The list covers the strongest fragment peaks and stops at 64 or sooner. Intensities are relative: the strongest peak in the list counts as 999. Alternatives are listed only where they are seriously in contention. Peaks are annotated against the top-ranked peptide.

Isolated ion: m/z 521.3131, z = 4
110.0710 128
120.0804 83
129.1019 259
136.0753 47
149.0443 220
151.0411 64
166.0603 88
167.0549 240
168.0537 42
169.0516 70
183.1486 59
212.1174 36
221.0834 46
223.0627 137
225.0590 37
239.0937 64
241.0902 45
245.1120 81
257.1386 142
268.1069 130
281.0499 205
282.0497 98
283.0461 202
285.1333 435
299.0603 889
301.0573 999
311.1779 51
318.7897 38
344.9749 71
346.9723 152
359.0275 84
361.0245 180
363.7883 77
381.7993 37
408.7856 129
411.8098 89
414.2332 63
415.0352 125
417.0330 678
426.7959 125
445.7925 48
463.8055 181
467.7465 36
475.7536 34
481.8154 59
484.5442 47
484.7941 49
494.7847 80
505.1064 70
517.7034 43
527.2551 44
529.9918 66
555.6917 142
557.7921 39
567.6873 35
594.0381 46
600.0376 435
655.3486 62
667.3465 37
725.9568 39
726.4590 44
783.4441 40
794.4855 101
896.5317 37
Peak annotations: 600.0376 y_16³⁺ | 285.1333 b_2 | 257.1386 a_2 | 110.0710 imm H | 794.4855 y_14²⁺ | 120.0804 imm F | 245.1120 y_2-NH3 | 529.9918 y_14³⁺ | 655.3486 y_6 | 484.7941 y_17⁴⁺ isotope | 484.5442 y_17⁴⁺ | 726.4590 y_13²⁺ isotope | 527.2551 y_5 | 783.4441 y_7 | 725.9568 y_13²⁺ | 896.5317 y_8 | 567.6873 y_15³⁺
Leading candidate: FHPLHSKIIIIKKGHAKD (very likely)
Molecular formula: C98H160N28O22; Mass error: -1.4 ppm; Matched intensity: 22%; Cleavages seen: 9 of 17; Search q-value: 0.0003; Protein's organism: Homo sapiens; Measured neutral mass: 2081.223 Da; Order not fixed by the main ion series: S6-I10, G14-D18

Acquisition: Biological source: Homo sapiens. Sample details: material: tumor tissue; clinical group: clear cell renal cell carcinoma; extract: HLA class II peptides (Tü39 and L243 immunoprecipitation). The samples were not digested with a protease. Precursors were fragmented using HCD; instrument: LTQ Orbitrap.